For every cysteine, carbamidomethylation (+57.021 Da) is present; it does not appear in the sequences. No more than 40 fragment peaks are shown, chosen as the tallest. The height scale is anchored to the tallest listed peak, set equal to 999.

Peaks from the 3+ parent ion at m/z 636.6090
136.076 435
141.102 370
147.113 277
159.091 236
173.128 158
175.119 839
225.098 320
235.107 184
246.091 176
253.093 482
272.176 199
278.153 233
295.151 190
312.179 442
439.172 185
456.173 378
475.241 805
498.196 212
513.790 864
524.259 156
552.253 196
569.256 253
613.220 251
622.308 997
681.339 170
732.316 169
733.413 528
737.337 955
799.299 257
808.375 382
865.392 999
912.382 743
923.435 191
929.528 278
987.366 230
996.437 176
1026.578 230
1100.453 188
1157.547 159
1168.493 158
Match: IWDHSTGDMGADFYHR
Assignment confidence: 0.99
Close rivals: none found
Elemental formula: C84H114N24O26S; Precursor error: -0.3 ppm; Intensity explained: 62%; Bond coverage: 10 of 15; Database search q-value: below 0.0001; Observed mass: 1906.805 Da; Order taken from the database: I1-H4, S5-T6, G7-D8
Assigned peaks: 136.076 [immonium Y]; 159.091 [immonium W]; 175.119 [y1]; 225.098 [internal HS]; 253.093 [internal DH]; 272.176 [a2]; 295.151 [y2-NH3]; 312.179 [y2]; 439.172 [internal WDH]; 475.241 [y3]; 524.259 [a4]; 552.253 [b4]; 622.308 [y4]; 737.337 [y5]; 808.375 [y6]; 865.392 [y7]; 912.382 [b8]; 996.437 [y8]; 1100.453 [b10]; 1168.493 [y10]

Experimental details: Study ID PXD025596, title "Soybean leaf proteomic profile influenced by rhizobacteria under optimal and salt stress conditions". Biological source: Glycine max. Recorded for this sample: material: leaf; setting: growth chamber, vermiculite; time: 28 days after planting. Proteins were proteolysed with trypsin. The instrument used was Q Exactive HF.